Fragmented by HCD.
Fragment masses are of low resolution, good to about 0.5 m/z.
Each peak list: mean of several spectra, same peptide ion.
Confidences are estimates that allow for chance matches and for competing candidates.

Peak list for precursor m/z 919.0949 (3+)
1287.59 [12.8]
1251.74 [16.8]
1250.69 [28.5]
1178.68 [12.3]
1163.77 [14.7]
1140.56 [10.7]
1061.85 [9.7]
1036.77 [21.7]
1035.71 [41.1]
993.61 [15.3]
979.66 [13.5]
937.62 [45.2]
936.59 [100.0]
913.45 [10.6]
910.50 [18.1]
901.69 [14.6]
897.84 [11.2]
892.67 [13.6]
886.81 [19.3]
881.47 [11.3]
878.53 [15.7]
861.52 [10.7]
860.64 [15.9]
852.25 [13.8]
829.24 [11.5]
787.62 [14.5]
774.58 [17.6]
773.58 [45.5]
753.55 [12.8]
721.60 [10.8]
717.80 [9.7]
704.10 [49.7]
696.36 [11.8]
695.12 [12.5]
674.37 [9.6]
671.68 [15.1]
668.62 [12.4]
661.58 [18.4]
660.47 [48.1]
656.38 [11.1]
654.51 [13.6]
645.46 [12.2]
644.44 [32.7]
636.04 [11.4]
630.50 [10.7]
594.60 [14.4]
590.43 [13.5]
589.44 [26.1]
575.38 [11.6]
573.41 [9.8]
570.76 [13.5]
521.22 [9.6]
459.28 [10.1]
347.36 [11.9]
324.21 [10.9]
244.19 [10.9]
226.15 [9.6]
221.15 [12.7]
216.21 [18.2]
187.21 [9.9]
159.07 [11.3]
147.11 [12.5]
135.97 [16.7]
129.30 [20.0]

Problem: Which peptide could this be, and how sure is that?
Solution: VSDQYREDM[+15.9949]M[+15.9949]FASQVYLANQSLK
Probability: 99%

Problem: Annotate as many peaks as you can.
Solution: 147.11 -> y1, 187.21 -> b2, 347.36 -> y3, 570.76 -> b9 2+, 575.38 -> b5-H2O, 589.44 -> y5, 590.43 -> y5 iso1, 644.44 -> b10 2+, 660.47 -> y6, 717.80 -> b11 2+, 753.55 -> b12 2+, 773.58 -> y7, 774.58 -> y7 iso1, 878.53 -> b7, 901.69 -> b15-H2O 2+, 910.50 -> b15 2+, 913.45 -> prec-H2O 3+, 936.59 -> y8, 937.62 -> y8 iso1, 993.61 -> b8, 1035.71 -> y9, 1036.77 -> y9 iso1, 1140.56 -> b9, 1163.77 -> y10, 1250.69 -> y11, 1251.74 -> y11 iso1, 1287.59 -> b10

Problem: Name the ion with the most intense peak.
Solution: The ion y8 gives the peak at m/z 936.59; it corresponds to the last 8 residues (YLANQSLK), charge 1+.

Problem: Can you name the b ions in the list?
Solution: b2, b7, b8, b9, b10, b11, b12 and b15.